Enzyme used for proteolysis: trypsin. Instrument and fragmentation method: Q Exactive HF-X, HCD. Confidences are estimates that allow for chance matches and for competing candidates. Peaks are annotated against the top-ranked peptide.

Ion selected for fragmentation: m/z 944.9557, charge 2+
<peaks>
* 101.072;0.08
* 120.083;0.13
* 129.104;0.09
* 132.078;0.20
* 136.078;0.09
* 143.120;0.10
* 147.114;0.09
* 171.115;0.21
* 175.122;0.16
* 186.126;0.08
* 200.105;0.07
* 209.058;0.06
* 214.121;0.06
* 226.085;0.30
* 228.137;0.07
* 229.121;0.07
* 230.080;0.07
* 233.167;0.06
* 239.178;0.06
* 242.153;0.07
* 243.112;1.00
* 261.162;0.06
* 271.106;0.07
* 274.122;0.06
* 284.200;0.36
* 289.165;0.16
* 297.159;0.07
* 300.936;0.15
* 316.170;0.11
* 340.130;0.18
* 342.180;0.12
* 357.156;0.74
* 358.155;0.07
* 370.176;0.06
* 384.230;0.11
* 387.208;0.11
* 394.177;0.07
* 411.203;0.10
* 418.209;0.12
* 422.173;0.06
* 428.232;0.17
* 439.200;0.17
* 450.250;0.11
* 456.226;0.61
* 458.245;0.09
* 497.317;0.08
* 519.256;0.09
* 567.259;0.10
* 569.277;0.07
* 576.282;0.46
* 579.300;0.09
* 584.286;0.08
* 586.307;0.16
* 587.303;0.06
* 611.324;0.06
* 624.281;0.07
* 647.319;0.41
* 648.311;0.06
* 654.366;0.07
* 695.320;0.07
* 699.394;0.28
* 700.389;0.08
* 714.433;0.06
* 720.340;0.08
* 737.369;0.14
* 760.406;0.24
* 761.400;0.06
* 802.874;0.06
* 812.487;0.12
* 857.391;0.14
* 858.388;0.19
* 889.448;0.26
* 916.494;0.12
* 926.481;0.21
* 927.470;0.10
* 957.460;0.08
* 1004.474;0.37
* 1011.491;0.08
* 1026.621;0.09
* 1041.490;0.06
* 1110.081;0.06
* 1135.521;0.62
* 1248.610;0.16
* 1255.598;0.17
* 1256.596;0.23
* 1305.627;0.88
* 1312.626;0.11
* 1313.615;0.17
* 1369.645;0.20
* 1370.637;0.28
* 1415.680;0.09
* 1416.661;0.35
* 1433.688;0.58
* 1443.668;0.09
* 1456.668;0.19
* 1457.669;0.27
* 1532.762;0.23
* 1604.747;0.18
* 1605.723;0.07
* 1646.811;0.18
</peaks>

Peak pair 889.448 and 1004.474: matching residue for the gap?
The spacing comes out at 115.026. That corresponds to aspartate (D), residue mass 115.027.

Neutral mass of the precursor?
In daltons, 1887.897, from (m/z − 1.00728) × 2.

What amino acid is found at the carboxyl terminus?
Arginine, R.

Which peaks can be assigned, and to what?
175.122 y1 +R; 289.165 y2 +N; 418.209 y3 +E; 519.256 y4 +T; 576.282 y5 +G; 647.319 y6 +A; 760.406 y7 +L; 889.448 y8 +E; 1004.474 y9 +D; 1135.521 y10 +M; 1248.610 y11 +L; 1305.627 y12 +G; 1433.688 y13 +Q; 1532.762 y14 +V; 1646.811 y15 +N; 243.112 b2 +NQ; 357.156 b3 +N; 456.226 b4 +V; 584.286 b5 +Q; 1415.680 y13-18; 1416.661 y13-17; 226.085 b2-17; 340.130 b3-17; 439.200 b4-17; 567.259 b5-17; 624.281 b6-17; 737.369 b7-17; 428.232 a4; 143.120 int(GL-28); 171.115 int(GL); 186.126 int(NV-28); 214.121 int(NV); 228.137 int(VQ); 242.153 int(LAG); 342.180 int(QNV); 101.072 imm. Q

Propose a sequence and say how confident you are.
{"NQNVQGLMDELAGTENR": "high"}

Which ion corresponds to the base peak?
It is b2 at m/z 243.112: the first 2 residues (NQ), charge 1+.

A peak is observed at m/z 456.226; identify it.
m/z 456.226: b4, the first 4 residues (NQNV), charge 1+.

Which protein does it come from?
LemA family protein (RAK27_04945, A0AAW9JR53, Carnobacterium maltaromaticum), residues 118 to 134.

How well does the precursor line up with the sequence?
The calculated m/z comes out at 944.9445, for an error of +11.8 ppm.